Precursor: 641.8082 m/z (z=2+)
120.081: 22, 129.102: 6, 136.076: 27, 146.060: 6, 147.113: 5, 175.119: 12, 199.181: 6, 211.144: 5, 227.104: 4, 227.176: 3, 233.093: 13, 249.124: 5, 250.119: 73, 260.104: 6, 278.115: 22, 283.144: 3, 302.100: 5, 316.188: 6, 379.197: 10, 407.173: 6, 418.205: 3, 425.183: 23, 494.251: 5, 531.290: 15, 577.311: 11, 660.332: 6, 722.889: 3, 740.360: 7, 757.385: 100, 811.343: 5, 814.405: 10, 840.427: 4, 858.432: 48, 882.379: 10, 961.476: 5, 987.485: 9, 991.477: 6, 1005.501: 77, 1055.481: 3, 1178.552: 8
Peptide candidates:
1) NYFTPELNER - 0.99
Chemical formula: C57H83N15O19; Calculated mass: 1281.5990 Da; Share of listed intensity explained: 80%; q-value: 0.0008; Measured neutral mass: 1281.602 Da
Peak identities:
120.081: 22 imm. F, 129.102: 6 n/a, 136.076: 27 imm. Y, 146.060: 6 n/a, 147.113: 5 n/a, 175.119: 12 y_1+, 199.181: 6 n/a, 211.144: 5 n/a, 227.104: 4 internal PE, 227.176: 3 n/a, 233.093: 13 n/a, 249.124: 5 internal FT, 250.119: 73 a_2+, 260.104: 6 b_2-H2O+, 278.115: 22 b_2+, 283.144: 3 n/a, 302.100: 5 n/a, 316.188: 6 n/a, 379.197: 10 y_6++, 407.173: 6 b_3-H2O+, 418.205: 3 y_3+, 425.183: 23 b_3+, 494.251: 5 y_8-H2O++, 531.290: 15 y_4+, 577.311: 11 n/a, 660.332: 6 y_5+, 722.889: 3 n/a, 740.360: 7 y_6-NH3+, 757.385: 100 y_6+, 811.343: 5 n/a, 814.405: 10 n/a, 840.427: 4 y_7-H2O+, 858.432: 48 y_7+, 882.379: 10 n/a, 961.476: 5 n/a, 987.485: 9 y_8-H2O+, 991.477: 6 n/a, 1005.501: 77 y_8+, 1055.481: 3 n/a, 1178.552: 8 n/a

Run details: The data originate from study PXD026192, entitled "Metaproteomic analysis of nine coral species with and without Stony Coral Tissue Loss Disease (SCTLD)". Recorded for this sample: organism: Pseudodiploria strigosa; material: coral nubbin (tissue with skeleton). Proteins were proteolysed with trypsin. These spectra were measured on Orbitrap Fusion Lumos.